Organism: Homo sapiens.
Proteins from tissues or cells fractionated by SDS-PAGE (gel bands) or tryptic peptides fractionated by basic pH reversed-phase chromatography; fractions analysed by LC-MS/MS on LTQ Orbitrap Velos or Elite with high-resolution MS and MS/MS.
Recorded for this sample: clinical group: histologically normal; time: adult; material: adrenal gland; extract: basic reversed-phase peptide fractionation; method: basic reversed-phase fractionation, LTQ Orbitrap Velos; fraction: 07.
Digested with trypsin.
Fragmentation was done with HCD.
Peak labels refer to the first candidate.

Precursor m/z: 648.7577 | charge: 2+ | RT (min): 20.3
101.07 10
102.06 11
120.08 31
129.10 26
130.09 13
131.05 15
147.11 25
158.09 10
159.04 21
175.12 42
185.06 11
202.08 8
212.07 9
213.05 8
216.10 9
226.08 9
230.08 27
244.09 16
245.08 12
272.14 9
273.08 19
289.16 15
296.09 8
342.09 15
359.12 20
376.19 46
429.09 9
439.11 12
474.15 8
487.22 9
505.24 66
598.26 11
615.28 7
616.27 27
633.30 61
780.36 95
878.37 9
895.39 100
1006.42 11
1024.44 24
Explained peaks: Q immonium at 101.07, E immonium at 102.06, F immonium at 120.08, a1 at 131.05, y1-17 at 158.09, b1 at 159.04, y1 at 175.12, int SN at 202.08, int NE-28 at 216.10, int NE-18 at 226.08, int NE at 244.09, int ED at 245.08, y2-17 at 272.14, b2 at 273.08, y2 at 289.16, int NED at 359.12, y3 at 376.19, y4-18 at 487.22, y4 at 505.24, y5-18 at 615.28, y5-17 at 616.27, y5 at 633.30, y6 at 780.36, y7-17 at 878.37, y7 at 895.39, y8-18 at 1006.42, y8 at 1024.44
Call: (carb)-DNEDFQESNR [near certain, 99%]
PTMs: carbamylation on the N-terminus; Calculated mass: 1295.5014 Da; Explained intensity: 79%; Cleavages seen: 9 of 9; Source protein: Ceruloplasmin (CP, P00450); Organism: Homo sapiens